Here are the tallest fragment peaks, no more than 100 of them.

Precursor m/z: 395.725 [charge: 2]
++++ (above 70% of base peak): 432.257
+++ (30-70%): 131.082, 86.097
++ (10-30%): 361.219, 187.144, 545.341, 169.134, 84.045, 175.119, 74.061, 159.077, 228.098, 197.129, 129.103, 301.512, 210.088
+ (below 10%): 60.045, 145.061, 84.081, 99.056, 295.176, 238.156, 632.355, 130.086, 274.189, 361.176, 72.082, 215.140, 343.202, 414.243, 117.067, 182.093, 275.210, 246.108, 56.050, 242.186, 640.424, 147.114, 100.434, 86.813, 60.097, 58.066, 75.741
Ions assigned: 175.119 is y1, 274.189 is y2, 361.219 is y3, 432.257 is y4, 545.341 is y5, 145.061 is b2, 246.108 is b3, 414.243 is y4-18, 228.098 is b3-18, 117.067 is a2, 131.082 is int AS-28, 159.077 is int AS, 187.144 is int TI-28, 197.129 is int TI-18, 215.140 is int TI, 60.045 is imm. S, 72.082 is imm. V, 74.061 is imm. T, 86.097 is imm. L/I
Proposed peptide: GSTIASVR
Match probability: 99%
PTMs: none | Monoisotopic mass: 789.4345 Da | Bonds covered: 6 of 7 | Source protein: ATP synthase subunit alpha (atpA, A0ABY6IC07)

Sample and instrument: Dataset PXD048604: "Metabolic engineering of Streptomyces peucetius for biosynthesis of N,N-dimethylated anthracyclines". Organism(s): Streptomyces peucetius subsp. caesius. Protease used: trypsin. Fragmentation was carried out by HCD, with Q Exactive HF as the instrument.